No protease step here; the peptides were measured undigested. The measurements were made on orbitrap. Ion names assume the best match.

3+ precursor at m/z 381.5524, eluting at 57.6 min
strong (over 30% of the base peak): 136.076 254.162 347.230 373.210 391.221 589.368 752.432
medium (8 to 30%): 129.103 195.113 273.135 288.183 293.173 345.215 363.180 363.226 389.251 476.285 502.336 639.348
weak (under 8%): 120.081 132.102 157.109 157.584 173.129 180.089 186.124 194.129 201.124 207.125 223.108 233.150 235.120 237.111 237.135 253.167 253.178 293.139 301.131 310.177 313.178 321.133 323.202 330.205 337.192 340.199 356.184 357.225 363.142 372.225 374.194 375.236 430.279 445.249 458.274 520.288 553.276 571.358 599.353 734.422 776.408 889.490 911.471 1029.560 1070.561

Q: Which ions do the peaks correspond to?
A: {"y(1)": 132.102, "y(2)": 233.150, "y(3)": 389.251, "y(4)": 502.336, "y(5)": 589.368, "y(6)": 752.432, "y(7)": 889.490, "y(7)²⁺": 445.249, "b(2)": 254.162, "b(3)": 391.221, "y(3)-NH3": 372.225, "y(3)-H2O²⁺": 186.124, "y(5)-H2O": 571.358, "y(6)-H2O": 734.422, "b(2)-NH3": 237.135, "b(3)-H2O": 373.210, "b(3)-NH3": 374.194, "a(3)": 363.226, "internal-SL-CO": 173.129, "internal-SL": 201.124, "internal-PH-CO": 207.125, "internal-PH": 235.120, "internal-HY-CO": 273.135, "internal-HY": 301.131, "internal-SLR": 357.225, "internal-SLRT": 458.274, "internal-YSLR": 520.288, "Y immonium": 136.076}

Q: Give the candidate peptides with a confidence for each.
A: RPHYSLRTL (99%)

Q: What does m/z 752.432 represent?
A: The signal at m/z 752.432 is annotated y(6): the last 6 residues (YSLRTL), charge 1+.

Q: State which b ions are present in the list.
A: b2 and b3.